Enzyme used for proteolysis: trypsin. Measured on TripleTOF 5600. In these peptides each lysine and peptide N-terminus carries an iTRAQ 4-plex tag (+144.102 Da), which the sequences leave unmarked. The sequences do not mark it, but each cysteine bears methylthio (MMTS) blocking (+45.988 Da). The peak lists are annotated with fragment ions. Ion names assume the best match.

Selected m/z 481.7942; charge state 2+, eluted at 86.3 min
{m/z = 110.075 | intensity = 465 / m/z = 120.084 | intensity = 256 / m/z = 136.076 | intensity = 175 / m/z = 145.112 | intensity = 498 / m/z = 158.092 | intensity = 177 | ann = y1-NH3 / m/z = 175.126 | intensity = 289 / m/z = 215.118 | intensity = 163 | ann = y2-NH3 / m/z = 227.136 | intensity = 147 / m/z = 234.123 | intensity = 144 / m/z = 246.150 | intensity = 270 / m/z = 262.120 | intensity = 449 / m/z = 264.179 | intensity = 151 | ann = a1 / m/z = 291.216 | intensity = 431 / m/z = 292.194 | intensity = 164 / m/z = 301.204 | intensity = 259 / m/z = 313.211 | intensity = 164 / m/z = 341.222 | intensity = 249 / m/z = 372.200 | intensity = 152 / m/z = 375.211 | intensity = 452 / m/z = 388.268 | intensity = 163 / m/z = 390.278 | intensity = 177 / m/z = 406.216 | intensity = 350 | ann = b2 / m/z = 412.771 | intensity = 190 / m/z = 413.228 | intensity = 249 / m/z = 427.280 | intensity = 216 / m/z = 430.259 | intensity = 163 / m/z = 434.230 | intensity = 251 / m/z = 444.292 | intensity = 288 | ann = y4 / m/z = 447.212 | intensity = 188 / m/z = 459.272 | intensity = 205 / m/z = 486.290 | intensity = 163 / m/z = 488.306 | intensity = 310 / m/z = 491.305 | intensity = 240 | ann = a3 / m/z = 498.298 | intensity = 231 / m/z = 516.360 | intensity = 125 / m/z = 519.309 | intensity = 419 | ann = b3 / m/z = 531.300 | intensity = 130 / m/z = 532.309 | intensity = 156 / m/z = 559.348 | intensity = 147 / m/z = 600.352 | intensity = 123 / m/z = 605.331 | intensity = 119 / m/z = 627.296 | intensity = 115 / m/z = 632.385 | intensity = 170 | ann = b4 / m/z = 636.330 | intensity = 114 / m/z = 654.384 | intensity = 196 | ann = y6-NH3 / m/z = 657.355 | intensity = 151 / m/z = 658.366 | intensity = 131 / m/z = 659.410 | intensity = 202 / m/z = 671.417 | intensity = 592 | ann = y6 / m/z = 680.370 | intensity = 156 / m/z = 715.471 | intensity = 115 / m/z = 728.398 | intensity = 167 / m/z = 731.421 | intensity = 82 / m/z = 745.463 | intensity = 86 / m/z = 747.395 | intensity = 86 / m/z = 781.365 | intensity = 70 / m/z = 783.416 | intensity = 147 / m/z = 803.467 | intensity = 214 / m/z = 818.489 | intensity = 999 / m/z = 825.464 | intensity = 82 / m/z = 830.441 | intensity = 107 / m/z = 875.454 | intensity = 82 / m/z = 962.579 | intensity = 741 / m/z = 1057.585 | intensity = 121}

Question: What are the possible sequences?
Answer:
- FNLLVGR | 90%

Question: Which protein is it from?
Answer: Tyrosine--tRNA ligase (tyrS, P41256), residues 198 to 204.

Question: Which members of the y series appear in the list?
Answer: y4 and y6.

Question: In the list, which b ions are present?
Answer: b2, b3 and b4.

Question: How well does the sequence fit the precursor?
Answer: From the calculated m/z, 481.7988, an error of -9.6 ppm follows.